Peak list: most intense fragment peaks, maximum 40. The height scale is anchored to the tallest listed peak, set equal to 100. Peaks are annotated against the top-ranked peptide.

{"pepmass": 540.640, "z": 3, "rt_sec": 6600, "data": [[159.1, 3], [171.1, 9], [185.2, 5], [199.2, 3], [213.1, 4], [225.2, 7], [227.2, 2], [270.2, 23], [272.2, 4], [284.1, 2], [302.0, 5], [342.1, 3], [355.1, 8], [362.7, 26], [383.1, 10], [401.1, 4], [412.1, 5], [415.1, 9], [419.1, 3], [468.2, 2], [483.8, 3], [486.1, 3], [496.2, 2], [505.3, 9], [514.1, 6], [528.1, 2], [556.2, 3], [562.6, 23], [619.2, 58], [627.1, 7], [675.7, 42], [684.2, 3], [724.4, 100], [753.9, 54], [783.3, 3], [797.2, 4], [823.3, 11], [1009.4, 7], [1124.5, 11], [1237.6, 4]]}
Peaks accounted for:
  272.2 y2
  419.1 y3
  556.2 y4
  627.1 y5
  724.4 y6
  362.7 y6++
  823.3 y7
  412.1 y7++
  1009.4 y8
  505.3 y8++
  1124.5 y9
  562.6 y9++
  1237.6 y10
  619.2 y10++
  675.7 y11++
  753.9 y13++
  171.1 b2
  270.2 b3
  383.1 b4
  496.2 b5
  797.2 b7
  401.1 y3-H2O
  355.1 a4
  159.1 imm W
Likeliest peptide: IGVILDWVPAHFPR (prob. 0.99)
Modifications: none
Intensity explained: 87%
Bond coverage: 12 of 13
Observed mass: 1618.898 Da

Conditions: The peptides result from digestion with trypsin. The fragmentation method was HCD, and the measurements were made on Orbitrap Fusion Lumos. Fragments were measured at unit resolution, so match them within 0.5 m/z.